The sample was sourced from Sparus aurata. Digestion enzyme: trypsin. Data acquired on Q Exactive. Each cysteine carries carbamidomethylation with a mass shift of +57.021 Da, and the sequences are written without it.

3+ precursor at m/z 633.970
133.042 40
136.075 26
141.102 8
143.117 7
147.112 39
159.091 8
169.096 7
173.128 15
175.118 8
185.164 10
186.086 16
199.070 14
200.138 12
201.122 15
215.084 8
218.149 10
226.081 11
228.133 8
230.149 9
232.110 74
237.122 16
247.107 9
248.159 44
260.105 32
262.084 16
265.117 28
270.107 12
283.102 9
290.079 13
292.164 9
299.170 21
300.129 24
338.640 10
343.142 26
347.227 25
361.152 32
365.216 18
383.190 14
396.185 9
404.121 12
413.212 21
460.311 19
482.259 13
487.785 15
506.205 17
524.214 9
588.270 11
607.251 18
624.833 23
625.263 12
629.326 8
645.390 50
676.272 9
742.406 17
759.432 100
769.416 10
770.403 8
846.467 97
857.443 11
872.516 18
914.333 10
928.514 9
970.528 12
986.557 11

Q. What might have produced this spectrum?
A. CVTYTCENINGQLVTK (99%)

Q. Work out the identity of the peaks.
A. 133.042 is a1 | 136.075 is imm. Y | 147.112 is y1 | 173.128 is internal VT-CO | 186.086 is internal GQ | 200.138 is internal NI-CO | 201.122 is internal VT | 228.133 is internal NI | 230.149 is y2-H2O | 232.110 is a2 | 237.122 is internal TY-CO | 247.107 is internal TY-H2O | 248.159 is y2 | 260.105 is b2 | 262.084 is internal TC | 265.117 is internal TY | 290.079 is internal CE | 299.170 is internal GQL | 300.129 is internal NGQ | 343.142 is b3-H2O | 347.227 is y3 | 361.152 is b3 | 404.121 is internal CEN | 413.212 is internal INGQ | 460.311 is y4 | 506.205 is b4-H2O | 524.214 is b4 | 607.251 is b5-H2O | 625.263 is b5 | 645.390 is y6 | 742.406 is y7-NH3 | 759.432 is y7 | 872.516 is y8 | 914.333 is b7 | 986.557 is y9

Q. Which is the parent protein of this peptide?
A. Uncharacterized protein (A0A671UBK6), residues 891 to 906.